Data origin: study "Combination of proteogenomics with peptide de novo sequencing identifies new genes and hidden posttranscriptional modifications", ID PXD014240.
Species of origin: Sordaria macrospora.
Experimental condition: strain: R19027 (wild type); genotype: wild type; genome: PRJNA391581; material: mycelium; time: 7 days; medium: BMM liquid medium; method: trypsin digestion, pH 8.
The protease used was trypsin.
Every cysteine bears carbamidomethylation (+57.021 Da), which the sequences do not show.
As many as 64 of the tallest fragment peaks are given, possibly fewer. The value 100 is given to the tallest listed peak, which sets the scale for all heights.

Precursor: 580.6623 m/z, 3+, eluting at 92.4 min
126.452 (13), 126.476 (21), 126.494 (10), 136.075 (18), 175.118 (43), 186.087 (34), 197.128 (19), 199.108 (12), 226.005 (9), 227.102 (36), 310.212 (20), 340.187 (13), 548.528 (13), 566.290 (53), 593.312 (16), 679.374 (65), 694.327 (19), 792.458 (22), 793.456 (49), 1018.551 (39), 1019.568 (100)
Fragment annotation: y1 +R at 175.118 | y4 +YLD at 566.290 | y5 +L at 679.374 | y5++ at 340.187 | y6 +L at 792.458 | y8 +PE at 1018.551 | b2 +NA at 186.087 | internal-PV at 197.128 | internal-PE-CO at 199.108 | internal-PE at 227.102 | internal-PVI at 310.212 | Y immonium at 136.075
Call: NANPVIIPELLYLDR - strong, 90%
Formula: C80H130N20O23
Calculated monoisotopic mass: 1738.9618 Da
Intensity explained: 60%
Bond coverage: 6 of 14
Protein match: ubiquitinyl hydrolase 1 (SMACR_08750, A0A8S9A009)
Taxon: Sordaria macrospora
Order taken from the database: N1-A2, N3-I7, P8-E9, Y12-D14